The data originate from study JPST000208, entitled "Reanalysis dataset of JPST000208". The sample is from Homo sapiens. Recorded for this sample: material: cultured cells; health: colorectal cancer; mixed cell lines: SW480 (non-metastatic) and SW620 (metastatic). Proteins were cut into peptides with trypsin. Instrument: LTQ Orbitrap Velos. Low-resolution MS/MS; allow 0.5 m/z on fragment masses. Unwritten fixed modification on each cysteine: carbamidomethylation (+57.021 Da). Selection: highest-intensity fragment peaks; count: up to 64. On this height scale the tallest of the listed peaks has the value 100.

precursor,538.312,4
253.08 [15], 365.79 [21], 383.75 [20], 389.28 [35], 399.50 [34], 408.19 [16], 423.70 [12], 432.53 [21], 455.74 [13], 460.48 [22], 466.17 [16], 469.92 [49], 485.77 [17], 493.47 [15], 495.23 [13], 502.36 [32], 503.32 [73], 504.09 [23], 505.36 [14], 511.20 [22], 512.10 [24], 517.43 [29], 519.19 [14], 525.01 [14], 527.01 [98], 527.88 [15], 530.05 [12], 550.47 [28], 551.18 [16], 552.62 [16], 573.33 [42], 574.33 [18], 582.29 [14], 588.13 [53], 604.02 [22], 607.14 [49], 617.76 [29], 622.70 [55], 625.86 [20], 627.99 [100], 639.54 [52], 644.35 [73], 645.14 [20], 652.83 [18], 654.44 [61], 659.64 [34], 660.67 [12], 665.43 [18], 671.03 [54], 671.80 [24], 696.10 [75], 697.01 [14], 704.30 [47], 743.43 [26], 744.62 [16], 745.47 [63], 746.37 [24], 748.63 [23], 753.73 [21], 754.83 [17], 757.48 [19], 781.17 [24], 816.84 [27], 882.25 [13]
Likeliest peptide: IRPNREGDREAIVAALLTR
Est. probability: 0.99
Mods: none | Chemical formula: C91H160N32O28 | Share of listed intensity explained: 32% | Cleavages seen: 10 of 18 | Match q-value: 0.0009 | From protein: Probable ATP-dependent RNA helicase DDX27 (DDX27, Q96GQ7) | Position in protein: 411-429 | Observed mass: 2149.219 Da
Matched peaks:
253.08 [15] [unknown], 365.79 [21] [unknown], 383.75 [20] [b6(2+)], 389.28 [35] [y3], 399.50 [34] [unknown], 408.19 [16] [unknown], 423.70 [12] [unknown], 432.53 [21] [unknown], 455.74 [13] [unknown], 460.48 [22] [unknown], 466.17 [16] [unknown], 469.92 [49] [b8(2+) or b12(3+)], 485.77 [17] [unknown], 493.47 [15] [unknown], 495.23 [13] [unknown], 502.36 [32] [y4], 503.32 [73] [unknown], 504.09 [23] [unknown], 505.36 [14] [unknown], 511.20 [22] [unknown], 512.10 [24] [unknown], 517.43 [29] [unknown], 519.19 [14] [unknown], 525.01 [14] [unknown], 527.01 [98] [unknown], 527.88 [15] [unknown], 530.05 [12] [unknown], 550.47 [28] [unknown], 551.18 [16] [unknown], 552.62 [16] [unknown], 573.33 [42] [y5], 574.33 [18] [y5 isotope], 582.29 [14] [unknown], 588.13 [53] [b16(3+)], 604.02 [22] [unknown], 607.14 [49] [y11(2+)], 617.76 [29] [unknown], 622.70 [55] [unknown], 625.86 [20] [unknown], 627.99 [100] [y17(3+)], 639.54 [52] [unknown], 644.35 [73] [y6], 645.14 [20] [unknown], 652.83 [18] [unknown], 654.44 [61] [unknown], 659.64 [34] [b18(3+)], 660.67 [12] [unknown], 665.43 [18] [unknown], 671.03 [54] [unknown], 671.80 [24] [unknown], 696.10 [75] [unknown], 697.01 [14] [unknown], 704.30 [47] [b12(2+)], 743.43 [26] [y7], 744.62 [16] [y7 isotope], 745.47 [63] [unknown], 746.37 [24] [unknown], 748.63 [23] [unknown], 753.73 [21] [unknown], 754.83 [17] [unknown], 757.48 [19] [y14(2+)], 781.17 [24] [unknown], 816.84 [27] [unknown], 882.25 [13] [unknown]